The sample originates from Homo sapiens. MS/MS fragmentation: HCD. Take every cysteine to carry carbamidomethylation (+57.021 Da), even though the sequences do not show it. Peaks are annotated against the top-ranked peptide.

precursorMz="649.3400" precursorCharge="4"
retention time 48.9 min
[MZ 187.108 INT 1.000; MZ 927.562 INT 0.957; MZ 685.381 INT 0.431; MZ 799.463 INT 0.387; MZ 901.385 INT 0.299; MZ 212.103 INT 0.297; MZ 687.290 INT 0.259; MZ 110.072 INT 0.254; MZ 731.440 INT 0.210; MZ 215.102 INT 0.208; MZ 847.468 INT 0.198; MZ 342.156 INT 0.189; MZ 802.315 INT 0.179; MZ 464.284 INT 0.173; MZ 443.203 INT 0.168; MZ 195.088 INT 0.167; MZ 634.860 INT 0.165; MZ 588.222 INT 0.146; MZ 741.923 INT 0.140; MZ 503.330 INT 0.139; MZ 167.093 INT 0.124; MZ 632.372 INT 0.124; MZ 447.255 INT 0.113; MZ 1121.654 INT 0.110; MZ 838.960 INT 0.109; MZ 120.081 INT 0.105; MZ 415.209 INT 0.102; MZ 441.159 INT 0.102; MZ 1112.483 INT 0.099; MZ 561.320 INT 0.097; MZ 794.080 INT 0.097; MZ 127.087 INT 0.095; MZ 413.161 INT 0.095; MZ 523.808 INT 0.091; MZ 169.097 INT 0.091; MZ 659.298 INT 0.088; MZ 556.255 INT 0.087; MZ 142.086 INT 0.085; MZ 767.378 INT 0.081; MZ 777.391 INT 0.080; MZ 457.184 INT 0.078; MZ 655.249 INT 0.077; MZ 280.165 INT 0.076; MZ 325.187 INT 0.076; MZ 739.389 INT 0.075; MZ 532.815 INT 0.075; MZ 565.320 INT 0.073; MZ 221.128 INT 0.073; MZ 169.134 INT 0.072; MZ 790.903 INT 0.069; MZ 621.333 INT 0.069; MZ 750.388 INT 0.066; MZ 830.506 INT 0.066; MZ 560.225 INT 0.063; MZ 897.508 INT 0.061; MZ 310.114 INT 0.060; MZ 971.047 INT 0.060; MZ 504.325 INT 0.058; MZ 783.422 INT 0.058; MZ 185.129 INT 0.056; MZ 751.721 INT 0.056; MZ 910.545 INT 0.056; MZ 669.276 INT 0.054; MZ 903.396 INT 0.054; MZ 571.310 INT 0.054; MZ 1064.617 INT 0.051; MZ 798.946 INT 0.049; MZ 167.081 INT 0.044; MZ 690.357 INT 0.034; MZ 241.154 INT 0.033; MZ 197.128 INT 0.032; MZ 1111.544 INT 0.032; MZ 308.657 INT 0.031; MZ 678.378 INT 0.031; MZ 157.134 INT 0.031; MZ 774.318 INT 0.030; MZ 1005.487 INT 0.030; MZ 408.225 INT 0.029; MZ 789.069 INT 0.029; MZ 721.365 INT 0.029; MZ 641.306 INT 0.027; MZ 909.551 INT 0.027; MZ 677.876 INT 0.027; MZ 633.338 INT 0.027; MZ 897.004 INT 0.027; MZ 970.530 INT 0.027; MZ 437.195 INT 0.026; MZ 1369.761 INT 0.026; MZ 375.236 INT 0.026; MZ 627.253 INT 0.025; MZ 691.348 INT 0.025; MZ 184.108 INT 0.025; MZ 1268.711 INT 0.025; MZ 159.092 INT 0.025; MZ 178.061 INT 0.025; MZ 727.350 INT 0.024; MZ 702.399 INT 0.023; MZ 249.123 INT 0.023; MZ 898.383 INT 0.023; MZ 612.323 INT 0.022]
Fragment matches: a2 at 187.11; y8 at 927.56; y12^2 at 685.38; b8 at 901.39; internal PN at 212.10; imm. H at 110.07; y6 at 731.44; b2 at 215.10; y15^2 at 847.47; internal GHF at 342.16; b7 at 802.32; y8^2 at 464.28; internal TFGH at 443.20; internal GH at 195.09; y11^2 at 634.86; y13^2 at 741.92; y4 at 503.33; internal GH-CO at 167.09; y5 at 632.37; y10 at 1121.65; y15-NH3^2 at 838.96; imm. F at 120.08; b10 at 1112.48; y10^2 at 561.32; y21^3 at 794.08; y9-H2O^2 at 523.81; internal DGHF at 457.18; b6 at 655.25; internal PNI at 325.19; y9^2 at 532.82; y15^3 at 565.32; internal TF-CO at 221.13; internal VP-CO at 169.13; y20^3 at 750.39; y7 at 830.51; internal DGH at 310.11; y8-NH3 at 910.55; y9 at 1064.62; y14^2 at 798.95; internal VP at 197.13; a7 at 774.32; y8-H2O at 909.55; y16^2 at 897.00; y17^2 at 970.53; y12 at 1369.76; a6 at 627.25; internal PN-CO at 184.11; y11 at 1268.71; internal TF at 249.12
Candidate: DVMDGHFVPNITFGHPVVESLRK
P(correct): 90%
Mods: none; Calculated mass: 2593.3111 Da; Explained intensity: 69%; Bonds covered: 16 of 22; Precursor neutral mass: 2593.331 Da; Order not shown by the fragments: D1-V2, D4-H6, S20-K23